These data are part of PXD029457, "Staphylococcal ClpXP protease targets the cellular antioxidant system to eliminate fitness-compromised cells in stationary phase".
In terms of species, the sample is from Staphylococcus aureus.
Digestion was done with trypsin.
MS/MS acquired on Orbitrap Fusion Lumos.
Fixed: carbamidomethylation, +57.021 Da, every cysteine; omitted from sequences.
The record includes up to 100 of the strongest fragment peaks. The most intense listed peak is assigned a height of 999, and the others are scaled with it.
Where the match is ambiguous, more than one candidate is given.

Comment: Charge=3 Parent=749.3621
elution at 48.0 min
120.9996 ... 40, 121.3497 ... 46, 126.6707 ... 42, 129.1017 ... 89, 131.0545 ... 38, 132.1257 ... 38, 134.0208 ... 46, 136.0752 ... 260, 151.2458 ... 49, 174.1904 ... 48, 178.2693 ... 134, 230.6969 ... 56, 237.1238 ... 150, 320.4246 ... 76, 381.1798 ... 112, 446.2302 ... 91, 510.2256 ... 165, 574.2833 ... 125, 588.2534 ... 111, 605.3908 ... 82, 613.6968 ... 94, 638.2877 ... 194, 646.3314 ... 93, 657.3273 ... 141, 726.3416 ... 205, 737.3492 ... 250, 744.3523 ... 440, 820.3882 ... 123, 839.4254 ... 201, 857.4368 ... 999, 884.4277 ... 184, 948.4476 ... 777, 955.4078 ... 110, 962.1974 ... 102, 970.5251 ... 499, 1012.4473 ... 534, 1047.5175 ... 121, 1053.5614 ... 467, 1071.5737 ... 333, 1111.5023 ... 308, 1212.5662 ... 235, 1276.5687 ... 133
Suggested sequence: KEGNDISIITYGAM[Oxidation]VQESM[Oxidation]K (confidence 0.99)
Mods: oxidation on M14 and oxidation on M19
Theoretical neutral mass: 2245.0606 Da
Share of listed intensity explained: 79%
Bond coverage: 11 of 19
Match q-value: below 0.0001
Precursor neutral mass: 2245.064 Da
Fragment matches: 381.1798 y3 | 510.2256 y4 | 638.2877 y5 | 737.3492 y6 | 955.4078 y8 | 1012.4473 y9 | 588.2534 y10^2+ | 1276.5687 y11 | 657.3273 b6 | 744.3523 b7 | 857.4368 b8 | 970.5251 b9 | 1071.5737 b10 | 646.3314 b12^2+ | 129.1017 y1-18 | 574.2833 y5-64 | 820.3882 y7-64 | 948.4476 y9-64 | 1212.5662 y11-64 | 726.3416 b7-18 | 839.4254 b8-18 | 1053.5614 b10-18 | 136.0752 immonium Y